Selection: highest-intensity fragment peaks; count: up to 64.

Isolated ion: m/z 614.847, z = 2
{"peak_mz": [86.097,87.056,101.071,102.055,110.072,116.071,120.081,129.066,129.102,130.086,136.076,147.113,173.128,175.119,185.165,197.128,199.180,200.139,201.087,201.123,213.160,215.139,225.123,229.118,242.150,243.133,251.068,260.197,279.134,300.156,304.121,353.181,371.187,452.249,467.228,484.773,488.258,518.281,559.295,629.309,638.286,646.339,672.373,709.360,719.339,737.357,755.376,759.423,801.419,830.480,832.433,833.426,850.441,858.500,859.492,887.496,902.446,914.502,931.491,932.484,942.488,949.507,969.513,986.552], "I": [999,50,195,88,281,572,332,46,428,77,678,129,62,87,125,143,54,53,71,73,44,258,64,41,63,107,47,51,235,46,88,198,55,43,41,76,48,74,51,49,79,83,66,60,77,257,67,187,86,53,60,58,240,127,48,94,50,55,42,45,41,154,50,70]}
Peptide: EIQVLQEELK
Assignment confidence: highly likely
Modified residues: none; Bond coverage: 7 of 9; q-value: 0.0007
Fragment assignments: 147.113 y_1 | 260.197 y_2 | 518.281 y_4 | 646.339 y_5 | 759.423 y_6 | 858.500 y_7 | 986.552 y_8 | 243.133 b_2 | 129.102 y_1-H2O | 130.086 y_1-NH3 | 629.309 y_5-NH3 | 484.773 y_8-H2O²⁺ | 225.123 b_2-H2O | 353.181 b_3-H2O | 452.249 b_4-H2O | 102.055 a_1 | 215.139 a_2 | 86.097 imm L/I | 101.071 imm Q
Apparently also in the isolation window: ESLHGNVIVYP [z=2] - 116.071 y_1 | 279.134 y_2 | 467.228 b_4 | 638.286 b_6 | 737.357 b_7 | 850.441 b_8 | 949.507 b_9

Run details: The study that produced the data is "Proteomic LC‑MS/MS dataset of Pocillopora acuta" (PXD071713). The biological material was derived from Pocillopora acuta. The study asks which coral proteins change at the onset of metamorphosis, from swimming planula to the metamorphosis-committed settler (stage 4). Pools of larvae from distinct brooding Pocillopora acuta parent colonies were sampled at both stages to consider maternal carry-over effects. Protein cleavage by trypsin. Mass spectrometer Q Exactive HF, fragmentation HCD.